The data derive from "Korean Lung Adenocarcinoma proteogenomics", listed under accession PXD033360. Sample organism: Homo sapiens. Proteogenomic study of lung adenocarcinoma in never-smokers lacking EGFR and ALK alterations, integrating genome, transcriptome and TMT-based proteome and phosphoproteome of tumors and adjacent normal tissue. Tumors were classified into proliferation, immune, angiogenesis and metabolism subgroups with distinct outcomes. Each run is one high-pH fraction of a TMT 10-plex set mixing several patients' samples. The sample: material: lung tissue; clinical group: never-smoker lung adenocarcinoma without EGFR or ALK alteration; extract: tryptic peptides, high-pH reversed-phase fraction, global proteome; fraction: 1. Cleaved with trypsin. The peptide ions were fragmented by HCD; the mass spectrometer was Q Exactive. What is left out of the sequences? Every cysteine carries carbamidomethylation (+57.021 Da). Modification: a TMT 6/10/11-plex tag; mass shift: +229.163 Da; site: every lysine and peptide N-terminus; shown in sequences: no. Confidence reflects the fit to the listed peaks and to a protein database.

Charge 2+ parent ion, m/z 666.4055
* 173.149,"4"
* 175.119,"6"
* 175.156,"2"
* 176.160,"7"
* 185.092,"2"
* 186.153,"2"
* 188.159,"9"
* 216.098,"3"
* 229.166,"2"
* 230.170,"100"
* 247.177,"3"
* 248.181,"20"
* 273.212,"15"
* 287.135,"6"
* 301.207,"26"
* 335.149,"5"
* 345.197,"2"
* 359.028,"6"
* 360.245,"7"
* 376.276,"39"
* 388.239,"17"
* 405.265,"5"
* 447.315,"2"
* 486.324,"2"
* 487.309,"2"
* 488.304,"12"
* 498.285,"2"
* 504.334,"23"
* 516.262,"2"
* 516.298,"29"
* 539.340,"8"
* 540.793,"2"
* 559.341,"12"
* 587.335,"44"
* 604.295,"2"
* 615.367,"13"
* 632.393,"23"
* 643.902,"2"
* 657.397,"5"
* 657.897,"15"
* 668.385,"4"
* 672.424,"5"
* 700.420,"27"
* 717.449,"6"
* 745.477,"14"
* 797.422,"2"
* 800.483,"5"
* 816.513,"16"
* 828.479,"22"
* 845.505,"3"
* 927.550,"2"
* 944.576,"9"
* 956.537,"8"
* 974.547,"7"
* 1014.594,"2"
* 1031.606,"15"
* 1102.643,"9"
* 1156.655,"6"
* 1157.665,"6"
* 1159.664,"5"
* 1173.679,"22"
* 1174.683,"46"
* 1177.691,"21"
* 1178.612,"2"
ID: ASQALQQK (99%)
Mods: only the fixed ones; Formula: C52[13C]8H104N14[15N]2O17; Calculated monoisotopic mass: 1330.7974 Da; Bond coverage: 7 of 7
Fragment annotation: 230.17 [cleaved tag] | 587.34 [b(4)] | 376.28 [y(1)] | 516.30 [b(3)] | 700.42 [b(5)] | 301.21 [b(1)] | 504.33 [y(2)] | 632.39 [y(3)] | 828.48 [b(6)] | 388.24 [b(2)] | 816.51 [y(5)] | 273.21 [a(1)] | 1031.61 [y(7)] | 657.90 [prec-17^2] | 745.48 [y(4)] | 615.37 [y(3)-17] | 488.30 [a(3)] | 559.34 [a(4)] | 944.58 [y(6)] | 956.54 [b(7)] | 360.25 [a(2)] | 287.14 [internal SQA] | 657.40 [prec-18^2] | 800.48 [a(6)] | 672.42 [a(5)] | 216.10 [internal SQ] | 927.55 [y(6)-17] | 498.29 [b(3)-18] | 486.32 [y(2)-18] | 487.31 [y(2)-17]